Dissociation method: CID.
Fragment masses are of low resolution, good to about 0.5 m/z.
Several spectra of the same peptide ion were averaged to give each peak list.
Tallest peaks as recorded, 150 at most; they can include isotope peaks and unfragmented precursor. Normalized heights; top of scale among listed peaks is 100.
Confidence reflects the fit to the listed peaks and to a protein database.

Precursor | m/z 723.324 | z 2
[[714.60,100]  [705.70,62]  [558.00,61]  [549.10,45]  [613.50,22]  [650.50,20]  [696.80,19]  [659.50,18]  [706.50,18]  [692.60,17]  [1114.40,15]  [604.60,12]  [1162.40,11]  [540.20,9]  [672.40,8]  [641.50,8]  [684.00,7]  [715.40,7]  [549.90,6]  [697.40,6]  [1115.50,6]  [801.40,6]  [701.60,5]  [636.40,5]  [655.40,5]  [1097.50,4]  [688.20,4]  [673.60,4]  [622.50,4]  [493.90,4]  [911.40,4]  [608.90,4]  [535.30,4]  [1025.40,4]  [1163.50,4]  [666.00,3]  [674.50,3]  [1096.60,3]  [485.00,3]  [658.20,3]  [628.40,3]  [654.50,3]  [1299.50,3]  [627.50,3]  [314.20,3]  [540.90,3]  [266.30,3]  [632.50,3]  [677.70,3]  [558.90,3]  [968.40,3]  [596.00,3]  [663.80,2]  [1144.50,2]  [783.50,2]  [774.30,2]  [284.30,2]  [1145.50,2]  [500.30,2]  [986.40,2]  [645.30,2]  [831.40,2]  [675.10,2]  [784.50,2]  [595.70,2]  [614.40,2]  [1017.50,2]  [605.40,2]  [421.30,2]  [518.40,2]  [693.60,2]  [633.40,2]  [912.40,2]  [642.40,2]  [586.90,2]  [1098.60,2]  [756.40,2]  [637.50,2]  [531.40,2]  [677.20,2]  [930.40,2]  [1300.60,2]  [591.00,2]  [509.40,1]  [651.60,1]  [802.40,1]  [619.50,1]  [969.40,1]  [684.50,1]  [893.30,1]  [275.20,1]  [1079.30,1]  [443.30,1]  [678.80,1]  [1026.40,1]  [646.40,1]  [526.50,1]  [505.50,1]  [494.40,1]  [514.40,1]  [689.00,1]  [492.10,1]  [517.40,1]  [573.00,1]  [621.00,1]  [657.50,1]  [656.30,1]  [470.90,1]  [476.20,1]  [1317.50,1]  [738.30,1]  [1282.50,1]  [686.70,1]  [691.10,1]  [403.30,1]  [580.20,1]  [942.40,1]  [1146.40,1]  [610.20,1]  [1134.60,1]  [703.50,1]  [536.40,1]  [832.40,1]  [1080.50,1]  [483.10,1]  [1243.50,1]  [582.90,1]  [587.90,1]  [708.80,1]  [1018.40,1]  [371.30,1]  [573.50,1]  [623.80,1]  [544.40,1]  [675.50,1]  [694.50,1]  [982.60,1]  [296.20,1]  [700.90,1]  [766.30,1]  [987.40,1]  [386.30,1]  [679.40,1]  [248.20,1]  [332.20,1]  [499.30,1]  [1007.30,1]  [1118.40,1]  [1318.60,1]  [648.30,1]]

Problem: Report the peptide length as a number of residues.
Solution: Its length is 12 residues.

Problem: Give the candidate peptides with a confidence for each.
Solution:
  TTEPSEEHNHHK, 99%

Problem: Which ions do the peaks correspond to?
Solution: 284.30 y2, 535.30 y4, 672.40 y5, 801.40 y6, 1114.40 y9, 558.00 y9^2+, 645.30 b6, 774.30 b7, 911.40 b8, 1025.40 b9, 1162.40 b10, 1299.50 b11, 650.50 b11^2+, 1096.60 y9-H2O, 1097.50 y9-NH3, 549.10 y9-H2O^2+, 613.50 y10-H2O^2+, 314.20 b3-H2O, 1144.50 b10-H2O, 714.60 p-H2O^2+, 536.40 y4 iso1, 673.60 y5 iso1, 802.40 y6 iso1, 1026.40 b9 iso1, 1098.60 y9-NH3 iso1, 1115.50 y9 iso1, 1163.50 b10 iso1, 1300.60 b11 iso1

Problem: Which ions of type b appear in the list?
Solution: b6, b7, b8, b9, b10 and b11.

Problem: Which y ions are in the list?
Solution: y2, y4, y5, y6 and y9.

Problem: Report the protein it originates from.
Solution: Selenoprotein P (Selenop, P25236), residues 197 to 208.